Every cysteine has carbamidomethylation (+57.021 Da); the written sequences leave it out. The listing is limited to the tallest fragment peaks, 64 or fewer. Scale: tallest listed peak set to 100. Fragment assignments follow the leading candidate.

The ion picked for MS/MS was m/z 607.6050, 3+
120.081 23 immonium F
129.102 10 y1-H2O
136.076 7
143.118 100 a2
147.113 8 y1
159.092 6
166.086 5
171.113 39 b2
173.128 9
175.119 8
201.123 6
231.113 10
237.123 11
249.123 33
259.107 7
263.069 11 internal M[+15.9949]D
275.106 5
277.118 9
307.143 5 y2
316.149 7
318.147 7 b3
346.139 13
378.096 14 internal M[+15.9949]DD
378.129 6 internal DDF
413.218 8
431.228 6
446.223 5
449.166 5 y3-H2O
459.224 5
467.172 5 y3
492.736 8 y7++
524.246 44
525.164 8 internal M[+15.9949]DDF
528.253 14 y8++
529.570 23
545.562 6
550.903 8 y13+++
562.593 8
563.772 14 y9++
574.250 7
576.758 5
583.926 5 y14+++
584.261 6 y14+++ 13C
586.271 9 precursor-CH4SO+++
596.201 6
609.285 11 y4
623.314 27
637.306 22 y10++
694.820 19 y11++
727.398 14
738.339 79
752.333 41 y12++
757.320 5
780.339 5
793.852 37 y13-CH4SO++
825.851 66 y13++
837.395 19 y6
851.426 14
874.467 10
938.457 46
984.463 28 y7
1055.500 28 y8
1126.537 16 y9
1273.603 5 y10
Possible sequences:
* AVM[+15.9949]DDFAAFVEK[+14.0157]CCK	90%
Monoisotopic mass: 1819.7943 Da
Mass error: -0.6 ppm
Backbone bonds with an ion: 13 of 14
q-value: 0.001
Species: Homo sapiens
Precursor neutral mass: 1819.793 Da

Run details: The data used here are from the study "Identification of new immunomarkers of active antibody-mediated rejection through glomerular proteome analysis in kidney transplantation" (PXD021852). Biological source: Homo sapiens. Recorded for this sample: material: laser-microdissected glomeruli from FFPE kidney allograft biopsy. For digestion, trypsin was used. Instrument = Orbitrap Fusion Lumos.